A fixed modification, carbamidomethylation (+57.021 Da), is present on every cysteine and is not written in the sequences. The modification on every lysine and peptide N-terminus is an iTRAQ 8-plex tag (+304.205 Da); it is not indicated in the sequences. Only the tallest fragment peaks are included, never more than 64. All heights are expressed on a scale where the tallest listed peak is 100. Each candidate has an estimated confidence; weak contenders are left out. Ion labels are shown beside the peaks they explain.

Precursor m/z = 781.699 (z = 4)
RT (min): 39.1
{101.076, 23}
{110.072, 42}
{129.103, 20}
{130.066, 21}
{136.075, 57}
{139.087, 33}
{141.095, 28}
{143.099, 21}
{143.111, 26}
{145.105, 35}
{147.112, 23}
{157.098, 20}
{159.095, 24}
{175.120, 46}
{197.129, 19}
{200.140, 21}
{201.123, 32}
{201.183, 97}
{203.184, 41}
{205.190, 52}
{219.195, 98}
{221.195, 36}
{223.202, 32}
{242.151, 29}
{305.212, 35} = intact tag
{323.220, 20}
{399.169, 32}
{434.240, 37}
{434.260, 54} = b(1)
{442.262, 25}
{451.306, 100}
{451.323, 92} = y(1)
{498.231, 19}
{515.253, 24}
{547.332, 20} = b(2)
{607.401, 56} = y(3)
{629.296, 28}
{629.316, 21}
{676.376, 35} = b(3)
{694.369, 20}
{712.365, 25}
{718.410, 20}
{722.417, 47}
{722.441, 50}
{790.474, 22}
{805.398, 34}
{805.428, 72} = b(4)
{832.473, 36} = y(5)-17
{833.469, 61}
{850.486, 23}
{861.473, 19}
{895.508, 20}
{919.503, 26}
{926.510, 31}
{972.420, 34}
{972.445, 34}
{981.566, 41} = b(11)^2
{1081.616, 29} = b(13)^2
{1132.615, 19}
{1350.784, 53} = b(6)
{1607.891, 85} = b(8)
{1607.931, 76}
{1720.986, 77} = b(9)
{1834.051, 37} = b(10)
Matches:
1. EIEELKQELIQAEIQNGVK (99%)
PTMs: only the fixed ones
Elemental formula: C117[13C]21H235N34[15N]3O43
Monoisotopic mass: 3122.7955 Da
Intensity explained: 29%
Precursor neutral mass: 3122.767 Da

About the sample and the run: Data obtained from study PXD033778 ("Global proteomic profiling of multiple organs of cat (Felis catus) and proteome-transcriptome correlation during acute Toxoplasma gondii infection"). The sample originates from Felis catus. Sample details: time: 7 days post-infection. The protein sample was treated with trypsin for digestion. Instrument of acquisition: TripleTOF 5600.